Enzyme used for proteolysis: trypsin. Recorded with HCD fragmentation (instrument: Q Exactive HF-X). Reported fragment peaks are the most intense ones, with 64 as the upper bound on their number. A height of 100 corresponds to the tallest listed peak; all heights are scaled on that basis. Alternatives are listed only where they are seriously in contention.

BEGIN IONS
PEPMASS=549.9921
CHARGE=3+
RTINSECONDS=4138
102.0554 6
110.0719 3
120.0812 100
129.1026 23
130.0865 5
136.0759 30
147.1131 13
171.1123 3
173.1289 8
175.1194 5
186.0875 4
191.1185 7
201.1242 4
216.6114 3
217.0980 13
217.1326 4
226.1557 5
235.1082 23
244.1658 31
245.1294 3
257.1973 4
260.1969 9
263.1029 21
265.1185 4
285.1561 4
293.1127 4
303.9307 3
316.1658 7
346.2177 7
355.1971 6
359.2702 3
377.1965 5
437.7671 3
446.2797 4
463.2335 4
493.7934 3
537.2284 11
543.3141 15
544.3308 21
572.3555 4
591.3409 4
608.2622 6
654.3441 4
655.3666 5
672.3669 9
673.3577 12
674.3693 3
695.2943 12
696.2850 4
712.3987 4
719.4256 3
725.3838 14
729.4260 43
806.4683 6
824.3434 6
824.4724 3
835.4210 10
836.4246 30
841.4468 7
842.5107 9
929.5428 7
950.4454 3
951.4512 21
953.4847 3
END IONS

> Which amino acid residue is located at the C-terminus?
K (lysine).

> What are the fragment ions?
y1 147.1131; y2 260.1969; y3 359.2702; y4 2+ 244.1658; y7 729.4260; y8 842.5107; y9 929.5428; b2 257.1973; b2 2+ 129.1026; b5 572.3555; b6 719.4256; y1-NH3 130.0865; y7-NH3 712.3987; internal LG 171.1123; internal SL-CO 173.1289; internal GQ 186.0875; internal SL 201.1242; internal FS-H2O 217.0980; internal PF-CO 217.1326; internal KP 226.1557; internal FS 235.1082; internal PF 245.1294; internal GQV 285.1561; internal PFA 316.1658; internal PFAF 463.2335; immonium F 120.0812

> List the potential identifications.
KKPFAFSLGQGQVIK (0.99)

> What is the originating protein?
Peptidyl-prolyl cis-trans isomerase FKBP5 (Fkbp5, Q64378), residues 74 to 88.

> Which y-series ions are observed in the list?
y1, y2, y3, y4, y7, y8 and y9.

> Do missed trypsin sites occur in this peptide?
Cleavage did not occur after K1; the total is 1.

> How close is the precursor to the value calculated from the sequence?
Calculation gives m/z 549.9909, hence an error of +2.2 ppm.